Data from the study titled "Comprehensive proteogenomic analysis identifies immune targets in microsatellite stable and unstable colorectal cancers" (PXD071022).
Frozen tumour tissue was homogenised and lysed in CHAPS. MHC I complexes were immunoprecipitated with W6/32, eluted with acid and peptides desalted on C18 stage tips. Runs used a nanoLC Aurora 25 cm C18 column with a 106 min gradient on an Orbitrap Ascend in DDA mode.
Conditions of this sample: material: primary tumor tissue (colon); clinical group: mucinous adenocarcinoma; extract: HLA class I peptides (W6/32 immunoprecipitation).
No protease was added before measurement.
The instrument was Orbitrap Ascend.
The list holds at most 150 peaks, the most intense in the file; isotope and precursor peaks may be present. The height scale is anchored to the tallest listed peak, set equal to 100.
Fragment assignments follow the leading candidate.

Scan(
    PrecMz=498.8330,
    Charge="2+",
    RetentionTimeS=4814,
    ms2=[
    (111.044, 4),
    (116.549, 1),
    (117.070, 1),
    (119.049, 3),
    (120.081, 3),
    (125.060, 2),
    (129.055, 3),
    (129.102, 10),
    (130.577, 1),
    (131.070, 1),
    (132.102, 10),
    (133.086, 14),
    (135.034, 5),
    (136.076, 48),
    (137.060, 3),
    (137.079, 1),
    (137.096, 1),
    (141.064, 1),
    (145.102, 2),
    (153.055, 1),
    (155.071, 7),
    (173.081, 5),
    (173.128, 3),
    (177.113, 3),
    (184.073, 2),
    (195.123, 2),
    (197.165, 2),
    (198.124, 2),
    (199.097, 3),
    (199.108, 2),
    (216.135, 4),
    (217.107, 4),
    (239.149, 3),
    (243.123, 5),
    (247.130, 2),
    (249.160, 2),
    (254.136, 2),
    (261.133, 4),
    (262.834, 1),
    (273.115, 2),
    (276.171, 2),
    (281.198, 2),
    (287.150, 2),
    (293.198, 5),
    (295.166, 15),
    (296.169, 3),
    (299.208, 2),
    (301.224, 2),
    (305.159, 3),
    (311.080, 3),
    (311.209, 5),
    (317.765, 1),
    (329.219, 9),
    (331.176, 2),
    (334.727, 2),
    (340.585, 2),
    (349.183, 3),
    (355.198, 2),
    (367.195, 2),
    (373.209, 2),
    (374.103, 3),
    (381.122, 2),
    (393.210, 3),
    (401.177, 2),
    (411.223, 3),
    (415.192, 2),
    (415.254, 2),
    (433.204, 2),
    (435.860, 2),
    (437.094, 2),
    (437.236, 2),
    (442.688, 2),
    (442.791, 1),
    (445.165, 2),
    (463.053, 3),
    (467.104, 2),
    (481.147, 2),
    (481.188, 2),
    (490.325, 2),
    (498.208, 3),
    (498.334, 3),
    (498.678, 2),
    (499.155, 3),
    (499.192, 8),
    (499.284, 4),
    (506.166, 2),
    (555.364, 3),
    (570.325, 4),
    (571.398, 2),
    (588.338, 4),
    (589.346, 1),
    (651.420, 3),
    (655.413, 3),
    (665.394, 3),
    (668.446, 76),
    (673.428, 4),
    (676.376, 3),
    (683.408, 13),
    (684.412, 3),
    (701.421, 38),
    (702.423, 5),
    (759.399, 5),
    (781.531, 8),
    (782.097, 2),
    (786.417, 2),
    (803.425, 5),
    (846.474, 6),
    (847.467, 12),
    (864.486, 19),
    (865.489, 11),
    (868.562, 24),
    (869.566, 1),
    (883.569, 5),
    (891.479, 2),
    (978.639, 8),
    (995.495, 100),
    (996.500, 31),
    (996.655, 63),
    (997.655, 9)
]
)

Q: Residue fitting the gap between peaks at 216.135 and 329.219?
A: A gap of 113.084 fits leucine or isoleucine (L/I), residue mass 113.084.

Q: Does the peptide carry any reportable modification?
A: No, nothing to report.

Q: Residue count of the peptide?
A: 9 amino acid residues.

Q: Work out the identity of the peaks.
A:
ion	m/z
y1	132.102
y5	571.398
y6	668.446
y6 2+	334.727
y7	781.531
y8	868.562
b2	216.135
b3	329.219
y6-NH3	651.420
b2-H2O	198.124
b2-NH3	199.108
b3-H2O	311.209
a3	301.224
precursor	996.655
int. SIPG	355.198
y8 13C	869.566
precursor 13C	997.655

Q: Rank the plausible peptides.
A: KSIPGLLRL
P(correct): 99%
Could also be: none found

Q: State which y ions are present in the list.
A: y1, y5, y6, y7 and y8.